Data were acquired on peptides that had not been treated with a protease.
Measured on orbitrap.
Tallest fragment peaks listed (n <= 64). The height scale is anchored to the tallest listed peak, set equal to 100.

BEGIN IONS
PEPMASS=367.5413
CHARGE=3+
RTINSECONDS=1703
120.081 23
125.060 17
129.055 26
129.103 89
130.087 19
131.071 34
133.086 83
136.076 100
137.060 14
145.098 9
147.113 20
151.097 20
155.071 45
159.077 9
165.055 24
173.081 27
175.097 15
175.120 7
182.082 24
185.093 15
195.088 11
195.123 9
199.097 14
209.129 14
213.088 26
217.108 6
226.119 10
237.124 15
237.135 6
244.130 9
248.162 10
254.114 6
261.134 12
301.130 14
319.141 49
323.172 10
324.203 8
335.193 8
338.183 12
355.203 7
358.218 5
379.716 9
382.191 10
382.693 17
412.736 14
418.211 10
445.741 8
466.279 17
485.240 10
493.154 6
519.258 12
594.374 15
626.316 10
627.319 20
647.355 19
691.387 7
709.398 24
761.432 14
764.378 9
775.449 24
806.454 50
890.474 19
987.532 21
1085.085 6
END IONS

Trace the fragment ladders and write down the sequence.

Precursor neutral mass is 1099.602 Da (m/z 367.5413, charge state 3+).

For the y series, read from the C-terminus and start from water plus a proton (19.018):
y1 182.082: +163.064 = Y
y2 319.141: +137.059 = H
y3 418.211: +99.070 = V
y4 519.258: +101.047 = T
y5 647.355: +128.097 = K
y6 775.449: +128.094 = K
y7 890.474: +115.025 = D
y8 987.532: +97.058 = P
Delta (MH+ - last y): 113.08 = L/I

Record: peptide LPDKKTVHY, matched; mass 1099.603 Da, calculated. The mass differences alone cannot distinguish L from I.

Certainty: firm, 99%
Marked peaks:
136.076  Imm-Y
182.082  y1+
301.130  y2-H2O+
319.141  y2+
338.183  int. TVH
379.716  y6-NH3++
418.211  y3+
445.741  y7++
466.279  int. KTVH
519.258  y4+
647.355  y5+
775.449  y6+
890.474  y7+
987.532  y8+